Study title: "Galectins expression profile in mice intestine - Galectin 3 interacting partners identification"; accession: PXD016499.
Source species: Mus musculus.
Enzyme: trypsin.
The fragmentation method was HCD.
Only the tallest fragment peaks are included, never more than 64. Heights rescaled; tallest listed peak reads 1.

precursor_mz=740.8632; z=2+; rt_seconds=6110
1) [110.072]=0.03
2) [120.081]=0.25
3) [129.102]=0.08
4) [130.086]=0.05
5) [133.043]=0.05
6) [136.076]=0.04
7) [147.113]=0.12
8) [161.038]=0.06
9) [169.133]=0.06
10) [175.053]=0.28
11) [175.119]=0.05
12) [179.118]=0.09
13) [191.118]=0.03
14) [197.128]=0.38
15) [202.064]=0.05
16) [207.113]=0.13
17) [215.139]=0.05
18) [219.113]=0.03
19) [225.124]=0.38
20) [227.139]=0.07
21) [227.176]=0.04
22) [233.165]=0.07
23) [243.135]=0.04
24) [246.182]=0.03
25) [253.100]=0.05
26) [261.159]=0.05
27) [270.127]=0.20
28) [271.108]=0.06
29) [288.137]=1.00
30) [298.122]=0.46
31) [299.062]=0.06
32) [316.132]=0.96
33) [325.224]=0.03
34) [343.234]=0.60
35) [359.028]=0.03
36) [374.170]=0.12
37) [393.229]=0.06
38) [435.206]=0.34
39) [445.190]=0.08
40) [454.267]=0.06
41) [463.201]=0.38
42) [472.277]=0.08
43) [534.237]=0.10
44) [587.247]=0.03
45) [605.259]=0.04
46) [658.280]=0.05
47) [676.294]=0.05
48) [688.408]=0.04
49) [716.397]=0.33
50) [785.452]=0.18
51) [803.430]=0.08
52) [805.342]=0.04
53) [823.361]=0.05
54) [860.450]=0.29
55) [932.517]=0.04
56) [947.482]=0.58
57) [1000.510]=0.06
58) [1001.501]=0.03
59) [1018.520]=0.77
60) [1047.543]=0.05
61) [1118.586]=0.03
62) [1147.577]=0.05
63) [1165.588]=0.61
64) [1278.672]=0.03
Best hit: [+42.0106]-C[+57.0215]LFASGSPFEPVK (confidence 75%); alternatively anything else (confidence 25%)
Peak assignments: [(147.113, "y1 +K"), (246.182, "y2 +V"), (343.234, "y3 +P"), (472.277, "y4 +E"), (716.397, "y6 +PF"), (803.430, "y7 +S"), (860.450, "y8 +G"), (947.482, "y9 +S"), (1018.520, "y10 +A"), (1165.588, "y11 +F"), (1278.672, "y12 +L"), (316.132, "b2 +[+42.0106]-C[+57.0215]L"), (463.201, "b3 +F"), (534.237, "b4 +A"), (129.102, "y1-H2O"), (130.086, "y1-NH3"), (325.224, "y3-H2O"), (454.267, "y4-H2O"), (1000.510, "y10-H2O"), (1001.501, "y10-NH3"), (1147.577, "y11-H2O"), (298.122, "b2-H2O"), (445.190, "b3-H2O"), (175.053, "a1"), (288.137, "a2"), (435.206, "a3"), (169.133, "int. PV-CO"), (191.118, "int. FA-CO"), (197.128, "int. PV"), (219.113, "int. FA"), (233.165, "int. LF-CO"), (261.159, "int. LF"), (374.170, "int. PFE"), (120.081, "imm. F"), (133.043, "imm. C(cam)")]